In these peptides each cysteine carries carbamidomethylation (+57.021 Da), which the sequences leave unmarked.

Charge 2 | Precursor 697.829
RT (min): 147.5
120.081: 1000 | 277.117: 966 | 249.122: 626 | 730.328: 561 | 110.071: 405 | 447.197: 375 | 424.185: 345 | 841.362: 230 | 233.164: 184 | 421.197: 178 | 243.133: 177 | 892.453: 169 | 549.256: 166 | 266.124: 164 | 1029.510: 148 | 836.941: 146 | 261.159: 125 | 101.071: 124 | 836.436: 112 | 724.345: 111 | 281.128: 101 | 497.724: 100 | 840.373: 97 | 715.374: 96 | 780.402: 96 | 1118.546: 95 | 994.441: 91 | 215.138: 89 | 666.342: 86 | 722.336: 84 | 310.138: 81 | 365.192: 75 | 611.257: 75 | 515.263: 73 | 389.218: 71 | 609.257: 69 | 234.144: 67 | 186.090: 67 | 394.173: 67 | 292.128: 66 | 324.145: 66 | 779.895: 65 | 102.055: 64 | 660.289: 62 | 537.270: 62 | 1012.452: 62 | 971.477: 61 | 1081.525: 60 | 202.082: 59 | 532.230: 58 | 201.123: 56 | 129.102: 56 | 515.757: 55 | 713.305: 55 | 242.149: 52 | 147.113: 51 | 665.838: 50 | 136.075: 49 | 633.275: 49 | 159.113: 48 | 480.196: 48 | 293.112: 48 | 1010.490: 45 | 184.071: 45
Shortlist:
1. FEFLQPWHQY (99%)
Mods: none
Molecular formula: C70H87N15O16
Calculated monoisotopic mass: 1393.6455 Da
Matched intensity: 68%
Protein: Splicing factor, suppressor of white-apricot homolog (SFSWAP, Q12872)
Taxon: Homo sapiens
Peaks accounted for: 101.071 = imm Q, 102.055 = imm E, 110.071 = imm H, 120.081 = imm F, 136.075 = imm Y, 233.164 = internal FL-CO, 242.149 = internal LQ, 249.122 = a2, 261.159 = internal FL, 266.124 = internal HQ, 277.117 = b2, 292.128 = y2-H2O, 293.112 = y2-NH3, 310.138 = y2, 324.145 = internal WH, 389.218 = internal FLQ, 421.197 = internal PWH, 424.185 = b3, 447.197 = y3, 537.270 = b4, 549.256 = internal QPWH, 633.275 = y4, 713.305 = y5-NH3, 730.328 = y5, 841.362 = y6-NH3, 971.477 = y7, 1118.546 = y8
Likely interfering peptide: VQHMDLSNSVIEVSTLHGILSQCSK [z=4] - 147.113 = y1, 234.144 = y2, 365.192 = b3, 394.173 = y3, 611.257 = b5, 724.345 = b6, 892.453 = y8, 1012.452 = b9, 1029.510 = y9

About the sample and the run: Species: Homo sapiens. Experimental condition: strain: K562; treatment: none (nuclear proteome); extract: nuclear extract, FASP digest; method: label-free, SAX fractionation; fraction: SAX pH 4. Which fragmentation method? HCD.